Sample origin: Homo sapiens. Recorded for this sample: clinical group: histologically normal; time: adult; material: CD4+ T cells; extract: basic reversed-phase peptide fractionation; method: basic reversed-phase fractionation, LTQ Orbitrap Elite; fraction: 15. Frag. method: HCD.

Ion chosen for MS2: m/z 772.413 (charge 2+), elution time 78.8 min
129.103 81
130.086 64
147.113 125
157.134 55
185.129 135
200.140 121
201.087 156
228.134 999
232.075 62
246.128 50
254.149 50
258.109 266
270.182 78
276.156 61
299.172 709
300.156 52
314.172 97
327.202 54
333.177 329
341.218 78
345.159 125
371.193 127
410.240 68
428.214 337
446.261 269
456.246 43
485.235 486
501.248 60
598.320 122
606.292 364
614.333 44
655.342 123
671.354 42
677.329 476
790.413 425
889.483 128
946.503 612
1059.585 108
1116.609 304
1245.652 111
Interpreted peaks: 129.10 [y1-H2O] | 130.09 [y1-NH3] | 147.11 [y1] | 157.13 [internal LA-CO] | 185.13 [internal LA] | 200.14 [a2] | 201.09 [internal AE] | 228.13 [b2] | 232.08 [internal AC(cam)] | 258.11 [internal AEG] | 270.18 [internal LGV] | 276.16 [y2] | 299.17 [b3] | 300.16 [internal EGL] | 314.17 [internal LAE] | 327.20 [internal GLGV] | 333.18 [y3] | 341.22 [internal GVIA] | 345.16 [internal IAC(cam)] | 371.19 [internal LAEG] | 428.21 [b4] | 446.26 [y4] | 485.24 [b5] | 598.32 [b6] | 606.29 [y5] | 655.34 [b7] | 677.33 [y6] | 790.41 [y7] | 889.48 [y8] | 946.50 [y9] | 1059.59 [y10] | 1116.61 [y11] | 1245.65 [y12]
Top hit: (carb)-ALAEGLGVIAC(cam)IGEK, probability 0.99
Mods: carbamylation on the N-terminus and carbamidomethylation on C11
Calculated mass: 1542.8076 Da
Matched intensity: 96%
Precursor neutral mass: 1542.811 Da